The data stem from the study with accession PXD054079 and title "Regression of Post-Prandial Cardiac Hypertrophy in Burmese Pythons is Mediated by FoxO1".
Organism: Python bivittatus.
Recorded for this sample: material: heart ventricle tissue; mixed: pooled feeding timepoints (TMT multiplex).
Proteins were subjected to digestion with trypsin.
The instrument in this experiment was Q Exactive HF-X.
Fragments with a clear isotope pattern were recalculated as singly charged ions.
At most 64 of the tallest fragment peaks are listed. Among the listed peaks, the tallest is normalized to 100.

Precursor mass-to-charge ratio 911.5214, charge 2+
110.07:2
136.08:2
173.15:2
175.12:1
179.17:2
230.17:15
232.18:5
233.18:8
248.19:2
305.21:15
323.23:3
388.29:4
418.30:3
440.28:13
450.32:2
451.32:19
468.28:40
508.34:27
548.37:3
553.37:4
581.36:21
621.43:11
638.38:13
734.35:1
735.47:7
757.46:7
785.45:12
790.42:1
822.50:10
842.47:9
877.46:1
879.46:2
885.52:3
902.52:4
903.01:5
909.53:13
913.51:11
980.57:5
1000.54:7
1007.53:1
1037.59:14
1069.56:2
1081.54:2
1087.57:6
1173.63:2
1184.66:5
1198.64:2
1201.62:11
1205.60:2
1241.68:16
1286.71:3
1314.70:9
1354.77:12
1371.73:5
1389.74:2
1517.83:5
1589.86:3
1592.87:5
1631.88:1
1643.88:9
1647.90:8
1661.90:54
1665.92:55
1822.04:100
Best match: (tmtpro)-YLGFGASSNLGK(tmtpro)
P(correct): 99%
PTMs: a TMTpro tag on the N-terminus and a TMTpro tag on K12 | Elemental formula: C71[13C]14H134N16[15N]4O23 | Mass error: +0.0 ppm | Intensity explained: 68% | Bond coverage: 11 of 11 | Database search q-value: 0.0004 | Source protein: ATP-dependent clpX-like chaperone, mitochondrial (CLPX, A0A9F5MSP2) | Taxon: Python bivittatus | Order not fixed by the main ion series: none
Peak assignments:
ion	m/z
y1	451.32
y2	508.34
y3	621.43
y4	735.47
y5	822.50
y6	909.53
y7	980.57
y8	1037.59
y9	1184.66
y10	1241.68
y11	1354.77
b1	468.28
b2	581.36
b3	638.38
b4	785.45
b5	842.47
b6	913.51
b7	1000.54
b8	1087.57
b9	1201.62
b10	1314.70
b11	1371.73
b8-H2O	1069.56
a1	440.28
a2	553.37
a4	757.46
a6	885.52
a9	1173.63
a10	1286.71
parent-H2O²⁺	902.52
parent-NH3²⁺	903.01
parent	1822.04
imm. Y	136.08
tag ion	305.21